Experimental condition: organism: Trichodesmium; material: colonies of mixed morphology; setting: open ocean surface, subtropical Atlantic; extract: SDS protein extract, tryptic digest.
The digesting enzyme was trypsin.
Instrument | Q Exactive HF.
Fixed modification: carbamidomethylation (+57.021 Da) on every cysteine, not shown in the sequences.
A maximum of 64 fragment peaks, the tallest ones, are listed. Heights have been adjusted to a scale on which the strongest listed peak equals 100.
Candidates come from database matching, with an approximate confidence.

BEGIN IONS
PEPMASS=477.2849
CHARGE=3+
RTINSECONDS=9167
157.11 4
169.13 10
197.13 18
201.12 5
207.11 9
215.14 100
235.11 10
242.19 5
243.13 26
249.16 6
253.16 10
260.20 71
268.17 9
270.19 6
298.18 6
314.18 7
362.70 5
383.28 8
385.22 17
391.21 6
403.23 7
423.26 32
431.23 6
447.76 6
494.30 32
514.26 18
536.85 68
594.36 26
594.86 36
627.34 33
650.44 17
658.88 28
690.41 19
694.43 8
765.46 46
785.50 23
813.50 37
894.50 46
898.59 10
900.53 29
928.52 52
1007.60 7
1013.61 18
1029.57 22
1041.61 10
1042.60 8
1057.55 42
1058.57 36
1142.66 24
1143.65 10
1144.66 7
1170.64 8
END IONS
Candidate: LEDLRIPVAYLK
Conf.: 0.99
Modified residues: none
Molecular formula: C67H112N16O18
Calculated mass: 1428.8341 Da
Error: -0.8 ppm
Matched intensity: 56%
Bond coverage: 8 of 11
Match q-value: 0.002
Neutral mass: 1428.833 Da
Stretches of unproven order: L4-R5, P7-V8, L11-K12
Matched peaks: 215.14 is a2; 260.20 is y2; 536.85 is y9^2; 594.86 is y10^2 isotope; 627.34 is b5; 423.26 is y3; 494.30 is y4; 658.88 is y11^2; 594.36 is y10^2; 243.13 is b2; 1142.66 is a10; 690.41 is y6; 197.13 is internal-PV; 514.26 is internal-EDLR; 385.22 is internal-DLR; 235.11 is internal-AY; 169.13 is internal-PV-CO; 268.17 is internal-PVA; 207.11 is internal-AY-CO; 383.28 is internal-LRI; 1170.64 is b10; 314.18 is b5^2; 270.19 is internal-LR; 242.19 is y2-H2O